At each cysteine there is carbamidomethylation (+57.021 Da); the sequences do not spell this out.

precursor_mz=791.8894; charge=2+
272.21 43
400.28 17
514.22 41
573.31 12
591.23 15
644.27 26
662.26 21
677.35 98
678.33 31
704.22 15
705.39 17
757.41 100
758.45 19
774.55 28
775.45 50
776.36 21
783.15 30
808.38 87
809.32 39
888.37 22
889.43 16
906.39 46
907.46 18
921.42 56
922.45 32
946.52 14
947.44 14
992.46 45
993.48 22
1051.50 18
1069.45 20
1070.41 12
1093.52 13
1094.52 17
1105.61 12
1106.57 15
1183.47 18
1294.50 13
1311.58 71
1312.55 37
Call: GSFGELALMYNQPR
Reliability: confident, 99%
Modifications: none | Theoretical neutral mass: 1581.7610 Da | Error: +2.1 ppm | Intensity explained: 88% | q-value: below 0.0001 | Measured neutral mass: 1581.764 Da
Peaks accounted for: 272.21 is y(2), 400.28 is y(3), 514.22 is y(4), 573.31 is b(6)-H2O, 591.23 is b(6), 644.27 is b(7)-H2O, 662.26 is b(7), 677.35 is y(5), 678.33 is y(5) isotope, 757.41 is b(8)-H2O, 758.45 is b(8)-H2O isotope, 775.45 is b(8), 776.36 is b(8) isotope, 783.15 is precursor-H2O^2+, 808.38 is y(6), 809.32 is y(6) isotope, 888.37 is b(9)-H2O, 906.39 is b(9), 907.46 is b(9) isotope, 921.42 is y(7), 922.45 is y(7) isotope, 992.46 is y(8), 993.48 is y(8) isotope, 1051.50 is b(10)-H2O, 1069.45 is b(10), 1070.41 is b(10) isotope, 1105.61 is y(9), 1183.47 is b(11), 1294.50 is b(12)-NH3, 1311.58 is b(12), 1312.55 is b(12) isotope

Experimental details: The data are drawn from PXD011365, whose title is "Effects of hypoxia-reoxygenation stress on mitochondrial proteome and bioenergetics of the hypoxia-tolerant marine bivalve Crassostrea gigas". The sample originates from Magallana gigas. Sample conditions: material: gill mitochondria; extract: phosphoprotein-enriched mitochondrial proteins. Enzyme used for proteolysis: trypsin. Fragment tolerance: 0.5 m/z.